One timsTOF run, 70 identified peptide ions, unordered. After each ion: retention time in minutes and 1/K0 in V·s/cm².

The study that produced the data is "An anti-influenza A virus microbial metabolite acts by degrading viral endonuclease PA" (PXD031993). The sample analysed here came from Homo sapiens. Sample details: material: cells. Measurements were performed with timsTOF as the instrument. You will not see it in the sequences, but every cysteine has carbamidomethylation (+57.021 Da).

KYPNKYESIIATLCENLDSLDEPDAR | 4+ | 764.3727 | 77.6 min | 0.932
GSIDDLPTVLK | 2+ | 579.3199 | 52.2 min | 0.905
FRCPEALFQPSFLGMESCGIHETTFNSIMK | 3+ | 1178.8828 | 77.2 min | 1.156
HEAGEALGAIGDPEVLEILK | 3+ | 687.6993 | 74.2 min | 0.895
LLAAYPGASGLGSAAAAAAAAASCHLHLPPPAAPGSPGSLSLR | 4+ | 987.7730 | 79.7 min | 1.187
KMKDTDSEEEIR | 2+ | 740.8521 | 7.1 min | 1.019
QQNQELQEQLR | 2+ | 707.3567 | 18.2 min | 0.973
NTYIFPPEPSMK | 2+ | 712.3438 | 50.6 min | 0.990
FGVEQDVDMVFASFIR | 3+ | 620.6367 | 89.7 min | 0.898
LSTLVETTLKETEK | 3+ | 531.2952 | 40.0 min | 0.842
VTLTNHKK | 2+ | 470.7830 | 4.2 min | 0.832
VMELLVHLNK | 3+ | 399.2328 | 47.6 min | 0.772
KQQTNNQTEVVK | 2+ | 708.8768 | 7.0 min | 1.015
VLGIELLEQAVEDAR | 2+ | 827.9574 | 87.3 min | 1.114
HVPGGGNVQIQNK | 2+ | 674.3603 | 9.2 min | 0.964
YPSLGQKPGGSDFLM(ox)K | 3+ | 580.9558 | 36.5 min | 0.837
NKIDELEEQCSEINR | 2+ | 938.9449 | 27.8 min | 1.117
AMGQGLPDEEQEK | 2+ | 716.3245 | 18.8 min | 0.980
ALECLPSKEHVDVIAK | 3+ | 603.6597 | 29.3 min | 0.905
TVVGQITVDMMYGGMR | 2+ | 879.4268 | 71.3 min | 1.111
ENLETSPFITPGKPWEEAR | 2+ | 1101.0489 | 53.6 min | 1.236
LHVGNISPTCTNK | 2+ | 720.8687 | 18.5 min | 1.013
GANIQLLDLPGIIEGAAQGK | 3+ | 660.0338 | 85.7 min | 0.947
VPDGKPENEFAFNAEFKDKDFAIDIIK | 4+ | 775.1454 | 65.4 min | 0.994
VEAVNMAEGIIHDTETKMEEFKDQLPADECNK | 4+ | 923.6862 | 80.3 min | 1.063
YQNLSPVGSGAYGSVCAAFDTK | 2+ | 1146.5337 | 56.8 min | 1.259
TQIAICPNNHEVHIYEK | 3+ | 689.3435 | 30.6 min | 0.905
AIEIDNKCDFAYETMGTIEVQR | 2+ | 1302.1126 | 57.9 min | 1.339
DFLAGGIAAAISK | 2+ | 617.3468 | 67.6 min | 0.944
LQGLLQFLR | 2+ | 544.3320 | 75.3 min | 0.884
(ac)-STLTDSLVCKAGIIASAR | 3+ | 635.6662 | 75.2 min | 0.907
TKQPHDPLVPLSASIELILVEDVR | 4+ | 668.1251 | 84.4 min | 0.895
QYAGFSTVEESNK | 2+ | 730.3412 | 26.1 min | 1.009
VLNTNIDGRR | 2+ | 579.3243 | 11.7 min | 0.916
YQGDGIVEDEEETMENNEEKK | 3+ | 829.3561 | 34.7 min | 1.010
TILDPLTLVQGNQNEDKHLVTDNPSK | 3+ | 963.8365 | 60.8 min | 1.177
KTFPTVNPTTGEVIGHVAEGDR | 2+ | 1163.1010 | 40.0 min | 1.255
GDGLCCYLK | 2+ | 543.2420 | 35.1 min | 0.888
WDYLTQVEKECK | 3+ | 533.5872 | 40.2 min | 0.843
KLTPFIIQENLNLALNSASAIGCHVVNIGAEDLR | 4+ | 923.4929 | 87.6 min | 0.937
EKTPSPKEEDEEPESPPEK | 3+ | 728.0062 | 8.2 min | 0.927
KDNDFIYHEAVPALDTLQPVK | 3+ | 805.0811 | 58.8 min | 0.939
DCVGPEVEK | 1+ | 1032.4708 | 12.6 min | 1.140
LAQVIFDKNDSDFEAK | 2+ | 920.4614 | 41.0 min | 1.182
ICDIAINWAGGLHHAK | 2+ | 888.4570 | 43.6 min | 1.139
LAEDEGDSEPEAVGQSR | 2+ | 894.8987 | 16.1 min | 1.051
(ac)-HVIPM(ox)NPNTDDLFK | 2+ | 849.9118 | 26.6 min | 1.077
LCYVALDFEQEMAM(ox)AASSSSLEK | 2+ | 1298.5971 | 66.8 min | 1.333
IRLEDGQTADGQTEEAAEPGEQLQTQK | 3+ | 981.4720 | 28.8 min | 1.033
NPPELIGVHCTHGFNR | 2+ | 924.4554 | 28.6 min | 1.164
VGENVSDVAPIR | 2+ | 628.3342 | 31.2 min | 0.951
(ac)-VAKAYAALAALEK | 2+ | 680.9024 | 58.9 min | 1.019
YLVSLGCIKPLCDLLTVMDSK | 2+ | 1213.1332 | 87.9 min | 1.340
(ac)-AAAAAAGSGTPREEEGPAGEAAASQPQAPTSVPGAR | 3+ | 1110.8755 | 36.4 min | 1.132
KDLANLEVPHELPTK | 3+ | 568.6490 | 36.7 min | 0.905
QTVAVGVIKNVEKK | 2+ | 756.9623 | 25.0 min | 1.106
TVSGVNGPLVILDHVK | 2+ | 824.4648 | 63.9 min | 1.107
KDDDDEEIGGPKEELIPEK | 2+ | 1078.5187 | 29.3 min | 1.220
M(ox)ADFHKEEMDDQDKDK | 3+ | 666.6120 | 7.4 min | 0.928
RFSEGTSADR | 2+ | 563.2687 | 7.0 min | 0.895
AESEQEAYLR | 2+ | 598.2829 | 16.8 min | 0.903
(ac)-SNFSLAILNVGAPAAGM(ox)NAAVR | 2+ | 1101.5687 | 86.3 min | 1.319
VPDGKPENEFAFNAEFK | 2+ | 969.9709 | 46.4 min | 1.157
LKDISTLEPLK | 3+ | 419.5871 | 35.1 min | 0.820
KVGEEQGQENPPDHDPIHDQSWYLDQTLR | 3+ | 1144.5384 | 44.4 min | 1.127
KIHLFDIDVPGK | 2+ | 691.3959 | 49.7 min | 1.004
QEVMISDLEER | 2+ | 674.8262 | 40.1 min | 1.006
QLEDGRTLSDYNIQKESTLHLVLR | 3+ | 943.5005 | 49.7 min | 1.086
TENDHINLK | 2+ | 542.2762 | 9.8 min | 0.866
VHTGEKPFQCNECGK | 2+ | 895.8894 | 7.4 min | 1.099